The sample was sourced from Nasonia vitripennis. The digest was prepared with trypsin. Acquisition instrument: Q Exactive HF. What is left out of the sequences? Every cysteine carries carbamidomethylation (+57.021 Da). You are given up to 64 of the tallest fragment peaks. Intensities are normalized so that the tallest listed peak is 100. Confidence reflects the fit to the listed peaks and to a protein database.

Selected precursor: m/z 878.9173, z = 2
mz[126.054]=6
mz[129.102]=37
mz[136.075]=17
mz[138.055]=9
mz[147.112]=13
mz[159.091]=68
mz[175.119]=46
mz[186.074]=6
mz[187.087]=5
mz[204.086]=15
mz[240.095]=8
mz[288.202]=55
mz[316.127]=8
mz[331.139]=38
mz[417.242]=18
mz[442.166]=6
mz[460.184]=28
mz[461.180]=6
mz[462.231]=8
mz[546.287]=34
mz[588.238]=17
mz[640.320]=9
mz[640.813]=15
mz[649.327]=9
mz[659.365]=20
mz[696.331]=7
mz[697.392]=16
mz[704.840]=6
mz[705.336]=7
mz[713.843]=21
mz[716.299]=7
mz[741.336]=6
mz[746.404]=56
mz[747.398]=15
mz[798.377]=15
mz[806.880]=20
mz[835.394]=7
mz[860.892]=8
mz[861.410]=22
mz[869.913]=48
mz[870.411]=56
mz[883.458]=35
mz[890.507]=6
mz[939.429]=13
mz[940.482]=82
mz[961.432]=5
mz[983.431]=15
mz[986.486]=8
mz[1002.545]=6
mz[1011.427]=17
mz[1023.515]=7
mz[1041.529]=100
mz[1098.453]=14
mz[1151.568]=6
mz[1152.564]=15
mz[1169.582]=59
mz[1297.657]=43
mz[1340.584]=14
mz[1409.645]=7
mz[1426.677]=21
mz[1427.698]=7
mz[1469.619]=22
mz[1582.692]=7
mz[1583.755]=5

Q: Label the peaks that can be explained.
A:
ion	m/z
y1 +R	175.119
y2 +L	288.202
y3 +E	417.242
y4 +E	546.287
y5 +I	659.365
y6 +S	746.404
y7 +H	883.458
y8 +G	940.482
y9 +T	1041.529
y10 +Q	1169.582
y11 +Q	1297.657
y11++	649.327
y12 +E	1426.677
y12++	713.843
y13++ +W	806.880
y14++ +G	835.394
b3 +SGW	331.139
b4 +E	460.184
b5 +Q	588.238
b6 +Q	716.299
b9 +TGH	1011.427
b10 +S	1098.453
b12 +IE	1340.584
b13 +E	1469.619
b14 +L	1582.692
y8-NH3++	462.231
y9-H2O	1023.515
y10-H2O	1151.568
y10-NH3	1152.564
y11-H2O++	640.320
y11-NH3++	640.813
y12-NH3	1409.645
y12-H2O++	704.840
y12-NH3++	705.336
y13-NH3++	798.377
b4-H2O	442.166
a9	983.431
prec-H2O++	869.913
prec-NH3++	870.411
internal WE	316.127
imm W	159.091

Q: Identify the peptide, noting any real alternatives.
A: SGWEQQTGHSIEELR
Confidence in the match: confident, 99%

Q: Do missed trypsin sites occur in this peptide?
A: Missed sites: 0.

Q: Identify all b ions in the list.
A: b3, b4, b5, b6, b9, b10, b12, b13 and b14.

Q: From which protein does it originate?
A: Septin-type G domain-containing protein (A0A7M7QG92), residues 650 to 664; the same sequence is also encoded elsewhere (other genes: 9).